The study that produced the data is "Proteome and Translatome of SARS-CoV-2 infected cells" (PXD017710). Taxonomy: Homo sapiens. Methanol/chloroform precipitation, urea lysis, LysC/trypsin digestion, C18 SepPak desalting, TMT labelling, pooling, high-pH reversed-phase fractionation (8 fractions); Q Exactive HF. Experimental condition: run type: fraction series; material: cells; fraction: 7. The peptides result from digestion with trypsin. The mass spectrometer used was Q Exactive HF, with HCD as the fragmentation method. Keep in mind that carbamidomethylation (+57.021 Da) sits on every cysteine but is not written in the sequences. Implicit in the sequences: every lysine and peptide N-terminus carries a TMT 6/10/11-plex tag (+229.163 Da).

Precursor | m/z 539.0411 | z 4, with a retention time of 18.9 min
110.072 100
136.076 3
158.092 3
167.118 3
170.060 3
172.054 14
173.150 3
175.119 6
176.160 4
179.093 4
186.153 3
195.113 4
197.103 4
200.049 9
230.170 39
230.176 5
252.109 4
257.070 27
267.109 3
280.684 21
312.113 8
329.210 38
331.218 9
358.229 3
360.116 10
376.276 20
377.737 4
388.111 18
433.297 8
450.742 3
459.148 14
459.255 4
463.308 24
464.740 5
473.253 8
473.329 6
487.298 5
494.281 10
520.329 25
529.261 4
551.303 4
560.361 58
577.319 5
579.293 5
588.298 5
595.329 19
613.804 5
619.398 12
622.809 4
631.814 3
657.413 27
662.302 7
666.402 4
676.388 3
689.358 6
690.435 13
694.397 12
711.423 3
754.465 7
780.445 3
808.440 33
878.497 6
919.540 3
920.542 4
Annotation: 376.28 -> y1, 463.31 -> y2, 560.36 -> y3, 280.68 -> y3^2, 657.41 -> y4, 329.21 -> y4^2, 754.47 -> y5, 377.74 -> y5^2, 331.22 -> b1, 494.28 -> b2, 595.33 -> b3, 694.40 -> b4, 808.44 -> b5, 473.25 -> b6^2, 588.30 -> b8^2, 631.81 -> b9^2, 577.32 -> b3-H2O, 676.39 -> b4-H2O, 464.74 -> b6-NH3^2, 529.26 -> b7-NH3^2, 579.29 -> b8-H2O^2, 622.81 -> b9-H2O^2, 666.40 -> a4, 780.45 -> a5, 167.12 -> int. PP-CO, 195.11 -> int. PP, 252.11 -> int. NH, 267.11 -> int. HE, 110.07 -> imm H, 136.08 -> imm Y, 230.17 -> tag ion
Assignment: TYTVNHETSHPPPSK, 99%
Matched intensity: 66%
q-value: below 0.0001
Source protein: Calmin (CLMN, Q96JQ2)
Position in protein: 335-349
Precursor neutral mass: 2152.135 Da